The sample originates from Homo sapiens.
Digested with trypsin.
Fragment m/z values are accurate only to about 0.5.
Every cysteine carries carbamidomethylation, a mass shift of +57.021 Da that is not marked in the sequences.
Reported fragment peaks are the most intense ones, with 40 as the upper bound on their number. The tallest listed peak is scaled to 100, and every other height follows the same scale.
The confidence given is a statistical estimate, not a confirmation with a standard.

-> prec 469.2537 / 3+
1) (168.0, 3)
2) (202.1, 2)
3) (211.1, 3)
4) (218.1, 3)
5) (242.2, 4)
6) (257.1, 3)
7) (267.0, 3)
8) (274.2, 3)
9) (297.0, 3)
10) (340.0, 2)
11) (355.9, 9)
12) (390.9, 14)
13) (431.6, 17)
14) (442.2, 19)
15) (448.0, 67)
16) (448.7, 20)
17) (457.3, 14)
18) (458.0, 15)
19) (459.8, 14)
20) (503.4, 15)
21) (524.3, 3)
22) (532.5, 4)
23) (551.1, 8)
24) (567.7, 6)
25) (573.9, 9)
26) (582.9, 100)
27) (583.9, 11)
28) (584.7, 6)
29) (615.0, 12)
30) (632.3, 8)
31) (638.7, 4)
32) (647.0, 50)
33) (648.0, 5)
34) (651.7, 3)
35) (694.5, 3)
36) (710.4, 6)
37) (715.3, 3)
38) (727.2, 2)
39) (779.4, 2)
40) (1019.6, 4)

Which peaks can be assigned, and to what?
274.2 = y2+, 503.4 = y4+, 632.3 = y5+, 779.4 = y6+, 582.9 = y9++, 647.0 = y10++, 431.6 = y10+++, 242.2 = b2+, 257.1 = y2-NH3+, 1019.6 = y8-NH3+, 573.9 = y9-H2O++

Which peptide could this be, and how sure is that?
LKKQEM(ox)ETQVR
Estimated confidence: confident, 99%
Not ruled out: none in contention

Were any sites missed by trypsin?
Missed after K2 and K3; count 2.

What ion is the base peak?
The peak at m/z 582.9 is the ion y9++, which here means the last 9 residues (KQEMETQVR), charge 2+.

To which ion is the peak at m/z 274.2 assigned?
What appears at m/z 274.2 is y2+, namely the last 2 residues (VR), charge 1+.

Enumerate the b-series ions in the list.
b2.